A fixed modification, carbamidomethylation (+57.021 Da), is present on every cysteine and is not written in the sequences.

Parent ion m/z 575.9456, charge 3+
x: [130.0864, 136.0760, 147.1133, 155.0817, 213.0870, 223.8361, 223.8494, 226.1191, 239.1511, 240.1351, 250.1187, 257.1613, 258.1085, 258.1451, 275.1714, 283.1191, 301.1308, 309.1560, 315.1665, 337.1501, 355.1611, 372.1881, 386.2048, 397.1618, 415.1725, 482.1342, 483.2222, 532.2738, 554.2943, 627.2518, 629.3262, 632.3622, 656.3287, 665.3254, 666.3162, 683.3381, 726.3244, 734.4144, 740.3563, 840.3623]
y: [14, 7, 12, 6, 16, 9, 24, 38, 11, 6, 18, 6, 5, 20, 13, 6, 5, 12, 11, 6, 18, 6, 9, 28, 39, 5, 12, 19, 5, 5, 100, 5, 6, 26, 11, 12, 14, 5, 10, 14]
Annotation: 130.0864 -> y(1)-NH3, 136.0760 -> imm Y, 147.1133 -> y(1), 155.0817 -> internal PG, 213.0870 -> internal PD, 226.1191 -> internal PGA, 250.1187 -> a(2), 257.1613 -> y(2)-H2O, 258.1085 -> internal EQ, 258.1451 -> y(2)-NH3, 275.1714 -> y(2), 301.1308 -> internal YH, 315.1665 -> y(6)²⁺, 355.1611 -> internal EPGA, 372.1881 -> internal NKE, 386.2048 -> y(3)-H2O, 397.1618 -> b(3)-H2O, 415.1725 -> b(3), 483.2222 -> internal PGAEQ, 532.2738 -> y(5), 554.2943 -> internal PDVNK, 627.2518 -> b(5), 629.3262 -> y(6), 656.3287 -> y(12)²⁺, 683.3381 -> internal PDVNKE, 726.3244 -> b(6), 740.3563 -> y(7)-H2O, 840.3623 -> b(7)
Peptide matches: {"NYHPDVNKEPGAEQK": 0.99}
Modifications: none; Formula: C74H112N22O26; Calculated monoisotopic mass: 1724.8118 Da; Share of listed intensity explained: 79%; Bond coverage: 8 of 14; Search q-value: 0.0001; Protein's organism: Cajanus cajan; Precursor neutral mass: 1724.815 Da

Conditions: The sample under study is from Cajanus cajan. Sample details: material: leaf. Enzymatic digestion was performed using trypsin. Instrument of acquisition: Q Exactive HF.